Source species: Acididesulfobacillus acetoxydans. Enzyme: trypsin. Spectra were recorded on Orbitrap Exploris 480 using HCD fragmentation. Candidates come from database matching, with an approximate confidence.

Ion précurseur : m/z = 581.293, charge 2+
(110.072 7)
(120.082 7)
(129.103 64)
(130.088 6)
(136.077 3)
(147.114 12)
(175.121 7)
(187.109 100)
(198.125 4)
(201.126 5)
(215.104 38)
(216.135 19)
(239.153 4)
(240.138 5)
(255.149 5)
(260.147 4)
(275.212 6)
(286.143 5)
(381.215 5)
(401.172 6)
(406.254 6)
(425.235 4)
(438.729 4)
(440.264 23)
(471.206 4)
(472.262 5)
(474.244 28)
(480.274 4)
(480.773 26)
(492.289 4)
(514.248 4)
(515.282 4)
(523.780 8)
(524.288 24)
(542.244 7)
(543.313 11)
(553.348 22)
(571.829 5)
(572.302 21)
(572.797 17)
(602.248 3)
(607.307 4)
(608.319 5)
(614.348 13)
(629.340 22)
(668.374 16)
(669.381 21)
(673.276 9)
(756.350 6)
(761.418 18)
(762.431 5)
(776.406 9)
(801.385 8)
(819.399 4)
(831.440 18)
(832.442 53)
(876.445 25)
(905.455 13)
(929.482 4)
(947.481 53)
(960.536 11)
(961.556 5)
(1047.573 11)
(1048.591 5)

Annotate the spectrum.
mz,ion
147.11,y1 +K
275.21,y2 +K
406.25,y3 +M
543.31,y4 +H
614.35,y5 +A
761.42,y6 +F
381.22,y6^2+
876.45,y7 +D
438.73,y7^2+
947.48,y8 +A
474.24,y8^2+
523.78,y9^2+ +V
215.10,b2 +DV
286.14,b3 +A
401.17,b4 +D
756.35,b7 +FAH
129.10,y1-H2O
130.09,y1-NH3
929.48,y8-H2O
187.11,a2
260.15,internal MK
110.07,immonium H
120.08,immonium F

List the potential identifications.
DVADFAHMKK
Certainty: secure
Apparently also in the isolation window: ISKYDLPAPR (2+), giving y1 175.12, b2 201.13, y4 440.26, y5 553.35, y6 668.37, y7 831.44